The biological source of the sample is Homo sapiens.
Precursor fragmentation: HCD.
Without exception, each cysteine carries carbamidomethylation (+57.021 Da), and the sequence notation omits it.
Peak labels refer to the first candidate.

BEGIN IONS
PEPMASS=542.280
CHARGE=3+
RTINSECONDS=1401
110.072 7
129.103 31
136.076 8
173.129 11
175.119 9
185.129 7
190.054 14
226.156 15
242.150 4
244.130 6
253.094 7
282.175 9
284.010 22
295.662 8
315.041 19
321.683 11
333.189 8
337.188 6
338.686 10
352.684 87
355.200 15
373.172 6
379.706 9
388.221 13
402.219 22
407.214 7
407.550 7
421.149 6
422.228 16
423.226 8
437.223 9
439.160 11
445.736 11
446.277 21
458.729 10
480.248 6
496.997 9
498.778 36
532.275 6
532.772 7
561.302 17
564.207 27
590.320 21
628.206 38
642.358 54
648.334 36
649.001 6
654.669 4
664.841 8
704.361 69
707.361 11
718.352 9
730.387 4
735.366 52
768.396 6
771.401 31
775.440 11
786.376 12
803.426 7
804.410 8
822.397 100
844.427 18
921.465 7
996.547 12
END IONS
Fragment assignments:
175.12 → y1 +R
333.19 → y3 +TG
446.28 → y4 +L
561.30 → y5 +D
648.33 → y6 +S
735.37 → y7 +S
822.40 → y8 +S
921.47 → y9 +V
422.23 → b4
590.32 → b6 +PA
295.66 → b6^2+
704.36 → b7 +N
352.68 → b7^2+
803.43 → b8 +V
402.22 → b8^2+
445.74 → b9^2+ +S
532.77 → b11^2+ +SS
437.22 → b9-NH3^2+
480.25 → b10-H2O^2+
775.44 → a8
110.07 → imm. H
Putative peptide: HRGAPANVSSSDLTGR
Estimated probability: 99%
Alternative assignments: none in contention
Modified residues: none | Molecular formula: C65H109N25O24 | Backbone bonds with an ion: 10 of 15 | Protein: Casein kinase I isoform epsilon (CSNK1E, P49674) | Position in protein: 381-396 | Species: Homo sapiens